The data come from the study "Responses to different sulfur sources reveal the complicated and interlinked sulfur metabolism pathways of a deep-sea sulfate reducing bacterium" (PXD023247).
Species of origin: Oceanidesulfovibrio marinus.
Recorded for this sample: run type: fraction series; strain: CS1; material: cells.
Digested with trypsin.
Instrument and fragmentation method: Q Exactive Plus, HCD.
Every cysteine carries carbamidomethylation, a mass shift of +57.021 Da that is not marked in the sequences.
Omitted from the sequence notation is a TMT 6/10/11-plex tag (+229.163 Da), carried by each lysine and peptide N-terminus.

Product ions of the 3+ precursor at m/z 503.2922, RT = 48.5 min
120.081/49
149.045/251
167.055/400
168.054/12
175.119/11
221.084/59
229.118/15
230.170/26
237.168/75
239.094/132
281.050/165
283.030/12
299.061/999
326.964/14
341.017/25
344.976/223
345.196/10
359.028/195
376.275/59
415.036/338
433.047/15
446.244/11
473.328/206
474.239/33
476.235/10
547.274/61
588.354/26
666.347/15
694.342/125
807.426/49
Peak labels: 376.275 = y_1; 473.328 = y_2; 237.168 = y_2^2; 588.354 = y_3; 345.196 = b_1; 476.235 = b_2; 547.274 = b_3; 694.342 = b_4; 807.426 = b_5; 666.347 = a_4; 120.081 = immonium F; 230.170 = cleaved tag
Call: DMAFIIDPK
Conf.: 0.99
Theoretical neutral mass: 1506.8522 Da | Precursor mass error: +1.7 ppm | Matched intensity: 20% | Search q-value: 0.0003 | From protein: Small ribosomal subunit protein uS2 (rpsB, A0A6P1ZKW0) | Measured neutral mass: 1506.855 Da | Order taken from the database: none